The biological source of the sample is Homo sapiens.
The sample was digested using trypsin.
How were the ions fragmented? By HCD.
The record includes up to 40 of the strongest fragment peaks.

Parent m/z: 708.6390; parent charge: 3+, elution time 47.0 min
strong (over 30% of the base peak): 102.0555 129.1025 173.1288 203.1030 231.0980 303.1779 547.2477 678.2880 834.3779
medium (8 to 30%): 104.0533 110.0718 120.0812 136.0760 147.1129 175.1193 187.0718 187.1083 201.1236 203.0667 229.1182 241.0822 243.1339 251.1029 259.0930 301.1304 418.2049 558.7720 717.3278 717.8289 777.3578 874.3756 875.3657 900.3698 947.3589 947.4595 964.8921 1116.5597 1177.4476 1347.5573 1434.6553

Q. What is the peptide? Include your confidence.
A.
- SDNEDKEETELGVMEDQR (high, 99%)

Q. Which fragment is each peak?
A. 834.3779 is y7, 678.2880 is y5, 303.1779 is y2, 102.0555 is imm. E, 547.2477 is y4, 231.0980 is int(ET), 203.1030 is int(ET-CO), 777.3578 is y6, 175.1193 is y1, 947.4595 is y8, 1177.4476 is b10, 259.0930 is int(EE), 947.3589 is b8, 418.2049 is y3, 241.0822 is int(EE-H2O), 104.0533 is imm. M, 1347.5573 is b12, 243.1339 is int(EL), 203.0667 is b2

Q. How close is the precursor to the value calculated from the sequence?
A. From the calculated m/z, 708.6393, an error of -0.4 ppm follows.

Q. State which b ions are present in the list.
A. b2, b8, b10 and b12.